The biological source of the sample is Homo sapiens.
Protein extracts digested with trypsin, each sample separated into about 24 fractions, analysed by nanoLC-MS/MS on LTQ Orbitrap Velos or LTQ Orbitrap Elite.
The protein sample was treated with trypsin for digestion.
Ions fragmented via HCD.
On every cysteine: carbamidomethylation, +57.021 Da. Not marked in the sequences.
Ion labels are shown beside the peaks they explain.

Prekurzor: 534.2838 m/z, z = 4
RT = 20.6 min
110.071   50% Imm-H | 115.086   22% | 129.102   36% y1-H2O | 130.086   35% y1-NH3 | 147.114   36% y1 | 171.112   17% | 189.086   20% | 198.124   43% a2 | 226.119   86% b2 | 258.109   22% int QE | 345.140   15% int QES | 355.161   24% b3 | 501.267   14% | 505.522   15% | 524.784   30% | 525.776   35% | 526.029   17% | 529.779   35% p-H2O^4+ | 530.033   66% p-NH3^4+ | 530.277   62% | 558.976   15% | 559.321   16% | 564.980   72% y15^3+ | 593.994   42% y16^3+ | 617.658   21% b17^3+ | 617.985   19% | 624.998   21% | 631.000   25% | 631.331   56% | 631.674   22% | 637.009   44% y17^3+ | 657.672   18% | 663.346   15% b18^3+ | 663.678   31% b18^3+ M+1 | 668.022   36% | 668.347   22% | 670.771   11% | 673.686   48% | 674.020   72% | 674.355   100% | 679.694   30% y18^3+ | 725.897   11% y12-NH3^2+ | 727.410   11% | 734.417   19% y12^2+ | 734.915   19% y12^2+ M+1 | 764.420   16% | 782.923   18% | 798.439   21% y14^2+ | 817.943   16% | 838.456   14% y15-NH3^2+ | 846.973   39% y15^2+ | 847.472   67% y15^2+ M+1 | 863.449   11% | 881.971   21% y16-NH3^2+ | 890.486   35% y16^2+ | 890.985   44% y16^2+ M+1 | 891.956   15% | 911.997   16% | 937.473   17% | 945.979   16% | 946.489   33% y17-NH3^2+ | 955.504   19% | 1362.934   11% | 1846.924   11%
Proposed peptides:
1. PQESPGAPSRTYNRVPLHK, good
Chemical formula: C93H148N30O28
Monoisotopic mass: 2133.1079 Da
Precursor mass error: -0.9 ppm
Protein's organism: Homo sapiens
Order not fixed by the main ion series: G6-A7, P8-L17